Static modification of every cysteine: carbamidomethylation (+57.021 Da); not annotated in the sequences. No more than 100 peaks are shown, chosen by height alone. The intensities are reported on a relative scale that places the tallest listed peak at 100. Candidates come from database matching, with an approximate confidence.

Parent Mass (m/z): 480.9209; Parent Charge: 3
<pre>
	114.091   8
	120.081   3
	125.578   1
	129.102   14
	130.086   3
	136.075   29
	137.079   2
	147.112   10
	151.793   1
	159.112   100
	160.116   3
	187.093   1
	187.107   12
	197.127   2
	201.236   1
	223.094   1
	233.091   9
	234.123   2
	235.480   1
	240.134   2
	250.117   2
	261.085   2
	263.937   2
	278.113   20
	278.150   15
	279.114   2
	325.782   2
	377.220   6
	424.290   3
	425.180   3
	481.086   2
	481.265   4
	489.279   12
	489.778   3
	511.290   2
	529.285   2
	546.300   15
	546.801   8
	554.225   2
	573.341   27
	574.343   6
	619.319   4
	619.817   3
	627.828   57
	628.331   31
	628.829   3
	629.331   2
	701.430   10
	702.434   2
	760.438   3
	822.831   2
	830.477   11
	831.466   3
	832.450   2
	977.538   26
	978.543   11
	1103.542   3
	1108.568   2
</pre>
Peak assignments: y(1) +K (147.112), y(2) +M (278.150), y(3) +V (377.220), y(5) +PV (573.341), y(6) +K (701.430), y(7) +E (830.477), y(8) +F (977.538), y(8)(2+) (489.279), y(9)(2+) +N (546.300), y(10)(2+) +Y (627.828), b(2) +SV (187.107), y(1)-H2O (129.102), y(1)-NH3 (130.086), y(10)-NH3(2+) (619.319), a(2) (159.112), internal PV (197.127), internal YN-CO (250.117), internal YN (278.113), internal KPVV (424.290), internal YNF (425.180), internal YNFE (554.225), F immonium (120.081), Y immonium (136.075), Y immonium M+1 (137.079), a(2) M+1 (160.116), internal YN M+1 (279.114), y(8)(2+) M+1 (489.778), y(9)(2+) M+1 (546.801), y(5) M+1 (574.343), y(10)-NH3(2+) M+1 (619.817), y(10)(2+) M+1 (628.331), y(10)(2+) M+2 (628.829), y(10)(2+) M+3 (629.331), y(6) M+1 (702.434), y(8) M+1 (978.543)
Sequences that fit: {"SVYNFEKPVVMK": 0.99}
Modifications: none
Species: Homo sapiens

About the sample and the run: Organism(s): Homo sapiens. MS2 fragmentation method: HCD.